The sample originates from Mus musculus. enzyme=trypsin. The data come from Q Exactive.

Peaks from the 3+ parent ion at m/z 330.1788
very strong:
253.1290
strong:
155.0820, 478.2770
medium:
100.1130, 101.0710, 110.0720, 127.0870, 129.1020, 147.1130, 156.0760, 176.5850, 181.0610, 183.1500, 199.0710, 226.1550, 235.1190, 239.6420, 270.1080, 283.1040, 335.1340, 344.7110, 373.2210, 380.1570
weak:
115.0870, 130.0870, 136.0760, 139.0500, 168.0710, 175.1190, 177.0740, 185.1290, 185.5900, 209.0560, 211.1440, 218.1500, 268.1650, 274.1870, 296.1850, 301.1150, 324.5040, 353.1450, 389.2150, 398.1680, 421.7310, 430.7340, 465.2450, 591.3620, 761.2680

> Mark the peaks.
156.0760 y1 +H | 253.1290 y2 +P | 478.2770 y4 +PK | 239.6420 y4++ | 591.3620 y5 +L | 296.1850 y5++ | 344.7110 y6++ +P | 373.2210 y7++ +G | 430.7340 y8++ +D | 301.1150 b3 +QDG | 398.1680 b4 +P | 235.1190 y2-H2O | 421.7310 y8-H2O++ | 283.1040 b3-H2O | 380.1570 b4-H2O | 101.0710 a1 | 324.5040 prec-NH3+++ | 127.0870 internal-GP-CO | 155.0820 internal-GP | 183.1500 internal-PL-CO | 211.1440 internal-PL | 226.1550 internal-PK | 268.1650 internal-GPL | 270.1080 internal-DGP | 110.0720 immonium H

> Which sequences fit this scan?
1. QDGPLPKPH (confidence 0.99)

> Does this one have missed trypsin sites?
No.

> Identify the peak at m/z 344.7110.
The peak at m/z 344.7110 belongs to y6++, i.e. the last 6 residues (PLPKPH), charge 2+.

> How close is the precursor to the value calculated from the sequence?
We calculate m/z 330.1785, so the error is +0.8 ppm.

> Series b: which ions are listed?
b3 and b4.